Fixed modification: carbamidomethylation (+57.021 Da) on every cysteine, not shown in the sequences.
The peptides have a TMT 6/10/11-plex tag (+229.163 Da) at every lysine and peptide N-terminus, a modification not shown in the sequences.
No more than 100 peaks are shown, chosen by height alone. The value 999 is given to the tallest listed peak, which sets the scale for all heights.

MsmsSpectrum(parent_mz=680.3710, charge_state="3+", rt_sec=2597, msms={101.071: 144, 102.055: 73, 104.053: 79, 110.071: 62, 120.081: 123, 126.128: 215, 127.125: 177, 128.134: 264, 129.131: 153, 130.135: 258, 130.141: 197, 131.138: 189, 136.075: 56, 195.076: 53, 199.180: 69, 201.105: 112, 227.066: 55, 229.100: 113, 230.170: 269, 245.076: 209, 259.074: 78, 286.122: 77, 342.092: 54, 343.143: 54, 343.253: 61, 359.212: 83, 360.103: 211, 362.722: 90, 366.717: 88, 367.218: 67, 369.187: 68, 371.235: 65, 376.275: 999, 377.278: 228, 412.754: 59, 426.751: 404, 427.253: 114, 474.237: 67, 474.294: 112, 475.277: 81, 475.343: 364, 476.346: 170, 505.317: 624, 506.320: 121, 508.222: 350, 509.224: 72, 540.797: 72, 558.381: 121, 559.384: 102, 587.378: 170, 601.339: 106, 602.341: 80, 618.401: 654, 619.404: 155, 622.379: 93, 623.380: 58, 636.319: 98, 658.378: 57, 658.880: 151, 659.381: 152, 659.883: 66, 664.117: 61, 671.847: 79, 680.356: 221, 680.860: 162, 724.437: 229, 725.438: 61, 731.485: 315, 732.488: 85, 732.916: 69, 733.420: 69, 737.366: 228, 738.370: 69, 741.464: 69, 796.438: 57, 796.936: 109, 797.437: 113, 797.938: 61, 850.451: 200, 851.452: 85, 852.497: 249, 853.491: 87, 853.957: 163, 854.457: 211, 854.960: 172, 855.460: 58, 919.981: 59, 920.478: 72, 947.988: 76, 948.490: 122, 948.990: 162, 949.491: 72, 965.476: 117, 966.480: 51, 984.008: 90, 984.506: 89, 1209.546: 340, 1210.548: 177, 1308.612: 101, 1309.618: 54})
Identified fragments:
376.275: y1 +K
505.317: y2 +E
618.401: y3 +L
731.485: y4 +I
359.212: b1 +E
636.319: b3 +YN
737.366: b4 +T
850.451: b5 +L
965.476: b6 +D
1209.546: b8 +ED
1308.612: b9 +V
342.092: internal DED-H2O
360.103: internal DED
102.055: immonium E
136.075: immonium Y
230.170: whole tag
126.128: reporter ion
127.125: reporter ion
128.134: reporter ion
129.131: reporter ion
130.135: reporter ion
130.141: reporter ion
131.138: reporter ion
377.278: y1 iso1
506.320: y2 iso1
619.404: y3 iso1
732.488: y4 iso1
738.370: b4 iso1
851.452: b5 iso1
966.480: b6 iso1
1210.548: b8 iso1
1309.618: b9 iso1
ID: EYNTLDEDVILEK - very strong
Bonds covered: 10 of 12
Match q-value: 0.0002
From protein: NADH-quinone oxidoreductase subunit J (DQK91_07860, A0A6P1ZH47)
Location: 165-177
Protein's organism: Oceanidesulfovibrio marinus

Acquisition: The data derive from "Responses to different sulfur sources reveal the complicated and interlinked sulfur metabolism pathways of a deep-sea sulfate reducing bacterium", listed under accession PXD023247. Taxon: Oceanidesulfovibrio marinus. Conditions of this sample: run type: fraction series; strain: CS1; material: cells. Proteins were cut into peptides with trypsin. Recorded with HCD fragmentation (instrument: Q Exactive Plus).